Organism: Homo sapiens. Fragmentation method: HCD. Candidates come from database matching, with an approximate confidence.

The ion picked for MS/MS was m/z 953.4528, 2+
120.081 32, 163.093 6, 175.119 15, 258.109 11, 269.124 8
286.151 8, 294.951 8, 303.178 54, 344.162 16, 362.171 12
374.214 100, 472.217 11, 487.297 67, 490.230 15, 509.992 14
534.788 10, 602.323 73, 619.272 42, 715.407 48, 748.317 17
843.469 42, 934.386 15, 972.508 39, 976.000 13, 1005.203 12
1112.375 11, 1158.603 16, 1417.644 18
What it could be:
1) [+42.0106]-AFTQEEWEQLDLAQR - high
Mods: acetylation on the N-terminus; Chemical formula: C84H124N22O29; Calculated monoisotopic mass: 1904.8905 Da; Precursor error: +0.3 ppm; From protein: Zinc finger protein 544 (ZNF544, Q6NX49); Neutral mass: 1904.891 Da; Residues the ladder does not order: A1-T3
Marked peaks: 120.081: Imm-F, 175.119: y1, 258.109: internal QE, 286.151: y2-NH3, 303.178: y2, 344.162: b3-H2O, 362.171: b3, 374.214: y3, 472.217: b4-H2O, 487.297: y4, 490.230: b4, 602.323: y5, 619.272: b5, 715.407: y6, 748.317: b6, 843.469: y7, 934.386: b7, 972.508: y8, 1158.603: y9